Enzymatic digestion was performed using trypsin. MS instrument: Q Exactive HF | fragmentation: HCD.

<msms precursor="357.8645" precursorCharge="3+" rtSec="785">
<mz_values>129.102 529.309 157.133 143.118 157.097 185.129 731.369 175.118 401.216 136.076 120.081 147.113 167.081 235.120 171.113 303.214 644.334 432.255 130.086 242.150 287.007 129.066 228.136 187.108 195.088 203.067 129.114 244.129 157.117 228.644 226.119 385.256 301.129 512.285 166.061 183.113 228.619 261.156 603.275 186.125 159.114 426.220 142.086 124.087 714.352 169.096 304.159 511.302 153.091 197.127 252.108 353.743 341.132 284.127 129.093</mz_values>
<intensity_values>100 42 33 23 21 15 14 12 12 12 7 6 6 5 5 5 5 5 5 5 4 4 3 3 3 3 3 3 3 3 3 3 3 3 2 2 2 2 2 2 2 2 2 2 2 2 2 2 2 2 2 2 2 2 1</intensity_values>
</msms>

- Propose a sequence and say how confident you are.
  LAGVSDPERK (confidence 0.99)

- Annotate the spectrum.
  147.113 -> y1 | 303.214 -> y2 | 432.255 -> y3 | 529.309 -> y4 | 644.334 -> y5 | 731.369 -> y6 | 185.129 -> b2 | 242.150 -> b3 | 129.102 -> y1-H2O | 130.086 -> y1-NH3 | 511.302 -> y4-H2O | 512.285 -> y4-NH3 | 157.133 -> a2 | 226.119 -> internal-GVS-H2O | 228.136 -> internal-AGV | 244.129 -> internal-GVS | 129.114 -> immonium R

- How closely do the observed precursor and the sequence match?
  m/z calculated: 357.8646. Resulting error: -0.3 ppm.

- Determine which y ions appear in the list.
  y1, y2, y3, y4, y5 and y6.